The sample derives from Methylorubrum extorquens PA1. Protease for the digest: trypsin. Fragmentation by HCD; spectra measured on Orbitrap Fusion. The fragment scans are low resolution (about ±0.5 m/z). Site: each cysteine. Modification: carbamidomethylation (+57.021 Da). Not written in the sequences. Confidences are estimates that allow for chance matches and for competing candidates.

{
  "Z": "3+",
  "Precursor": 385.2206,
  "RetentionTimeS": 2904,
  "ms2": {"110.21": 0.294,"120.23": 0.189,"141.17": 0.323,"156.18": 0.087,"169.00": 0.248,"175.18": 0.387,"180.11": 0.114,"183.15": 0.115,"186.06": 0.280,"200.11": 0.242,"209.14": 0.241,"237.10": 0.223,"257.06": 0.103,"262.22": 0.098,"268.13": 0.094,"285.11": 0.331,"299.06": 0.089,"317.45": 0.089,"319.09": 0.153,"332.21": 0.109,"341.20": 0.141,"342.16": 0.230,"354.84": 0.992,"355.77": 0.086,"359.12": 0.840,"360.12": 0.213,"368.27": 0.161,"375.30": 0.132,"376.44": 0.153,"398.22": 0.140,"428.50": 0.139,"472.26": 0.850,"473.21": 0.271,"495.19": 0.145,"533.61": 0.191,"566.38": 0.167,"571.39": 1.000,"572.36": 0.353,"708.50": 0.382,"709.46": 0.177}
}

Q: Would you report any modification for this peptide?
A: Negative.

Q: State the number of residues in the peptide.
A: Its length is 10 residues.

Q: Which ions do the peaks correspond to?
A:
* 175.18 = y_1 +R
* 262.22 = y_2 +S
* 359.12 = y_3 +P
* 180.11 = y_3^2
* 472.26 = y_4 +L
* 571.39 = y_5 +V
* 708.50 = y_6 +H
* 354.84 = y_6^2
* 428.50 = y_7^2 +F
* 186.06 = b_2 +AN
* 398.22 = b_7^2
* 341.20 = y_3-H2O
* 342.16 = y_3-NH3 or b_6^2
* 110.21 = H immonium
* 120.23 = F immonium
* 360.12 = y_3 iso1
* 473.21 = y_4 iso1
* 572.36 = y_5 iso1
* 709.46 = y_6 iso1

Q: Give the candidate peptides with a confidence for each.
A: ANLFHVLPSR
How sure: almost certain, 99%